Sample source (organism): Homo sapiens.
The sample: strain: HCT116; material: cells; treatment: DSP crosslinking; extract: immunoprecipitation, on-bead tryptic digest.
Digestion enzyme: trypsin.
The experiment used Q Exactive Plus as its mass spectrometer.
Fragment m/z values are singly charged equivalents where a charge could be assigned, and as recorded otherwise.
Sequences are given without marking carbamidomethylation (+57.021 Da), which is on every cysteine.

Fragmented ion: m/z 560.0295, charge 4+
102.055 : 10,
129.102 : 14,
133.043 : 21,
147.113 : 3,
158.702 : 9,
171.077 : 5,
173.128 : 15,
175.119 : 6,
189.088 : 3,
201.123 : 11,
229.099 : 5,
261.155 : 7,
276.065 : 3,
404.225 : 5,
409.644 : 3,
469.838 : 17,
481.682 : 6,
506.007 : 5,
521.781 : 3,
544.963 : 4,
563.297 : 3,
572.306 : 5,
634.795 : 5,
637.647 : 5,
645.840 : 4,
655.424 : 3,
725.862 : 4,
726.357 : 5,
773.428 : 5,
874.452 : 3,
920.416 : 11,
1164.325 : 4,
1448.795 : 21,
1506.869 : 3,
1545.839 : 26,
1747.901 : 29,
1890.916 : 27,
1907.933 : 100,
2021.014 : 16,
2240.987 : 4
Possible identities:
- ESLCDSPHQNLSRPLLENK [90%]
Mods: only the fixed ones
Theoretical neutral mass: 2236.0906 Da
Error: -0.8 ppm
Explained intensity: 74%
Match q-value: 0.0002
Protein: U2 snRNP-associated SURP motif-containing protein (U2SURP, O15042)
Position in protein: 62-80
Taxon: Homo sapiens
Ion assignments: 1907.933 y16, 1747.901 y15, 1890.916 y16-NH3, 1545.839 y13, 1448.795 y12, 133.043 imm C(cam), 2021.014 y17, 173.128 SL-CO internal, 129.102 y1-H2O, 201.123 SL internal, 102.055 a1, 261.155 y2, 773.428 y13++, 506.007 y17++++, 544.963 y14+++, 147.113 y1, 276.065 CD internal, 189.088 a2, 874.452 y15++